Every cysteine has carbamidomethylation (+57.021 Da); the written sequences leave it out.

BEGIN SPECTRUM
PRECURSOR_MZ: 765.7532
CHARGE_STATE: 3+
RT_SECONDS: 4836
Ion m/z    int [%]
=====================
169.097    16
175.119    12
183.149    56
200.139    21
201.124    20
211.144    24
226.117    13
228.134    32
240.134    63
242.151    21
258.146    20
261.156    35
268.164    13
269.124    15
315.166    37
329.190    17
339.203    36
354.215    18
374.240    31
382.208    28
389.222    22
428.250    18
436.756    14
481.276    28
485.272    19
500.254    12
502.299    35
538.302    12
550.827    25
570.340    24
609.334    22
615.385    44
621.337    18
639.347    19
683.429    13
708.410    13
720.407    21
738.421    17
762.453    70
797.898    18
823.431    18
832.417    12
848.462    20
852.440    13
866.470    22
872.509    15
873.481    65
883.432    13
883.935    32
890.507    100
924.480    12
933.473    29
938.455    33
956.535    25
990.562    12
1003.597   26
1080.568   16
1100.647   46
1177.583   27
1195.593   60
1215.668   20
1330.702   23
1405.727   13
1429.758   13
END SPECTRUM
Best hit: EKPGNIVQVDDPIQFLQLNK
Match confidence: almost certain
Next best: n/a
Mods: none | Mass error: +4.7 ppm | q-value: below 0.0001 | Protein match: Coatomer subunit beta (100114081, A0A7M7GBU4) | Precursor neutral mass: 2294.238 Da
Interpreted peaks: 890.507 [y7] | 762.453 [y6] | 873.481 [y7-NH3] | 240.134 [b2-H2O] | 1195.593 [b11] | 183.149 [internal PI-CO] | 1100.647 [y9] | 615.385 [y5] | 339.203 [internal PIQ] | 261.156 [y2] | 502.299 [y4] | 228.134 [internal NI] | 374.240 [y3] | 382.208 [internal PGNI] | 481.276 [internal PGNIV] | 1177.583 [b11-H2O] | 1003.597 [y8] | 550.827 [y9++] | 211.144 [internal PI] | 1330.702 [y11] | 866.470 [b8] | 389.222 [internal IQF] | 609.334 [internal PGNIVQ] | 242.151 [internal IQ] | 720.407 [b7-H2O] | 200.139 [internal NI-CO] | 258.146 [b2] | 1215.668 [y10] | 848.462 [b8-H2O] | 485.272 [y4-NH3] | 639.347 [b6] | 621.337 [b6-H2O] | 738.421 [b7] | 169.097 [b3-H2O++] | 1080.568 [b10] | 269.124 [internal PGN] | 1405.727 [b13] | 1429.758 [y12] | 832.417 [b15-NH3++]

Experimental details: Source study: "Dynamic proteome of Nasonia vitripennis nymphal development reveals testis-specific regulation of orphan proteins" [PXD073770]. Biological source: Nasonia vitripennis. Proteins were cut into peptides with trypsin. Instrument for these spectra: Q Exactive HF.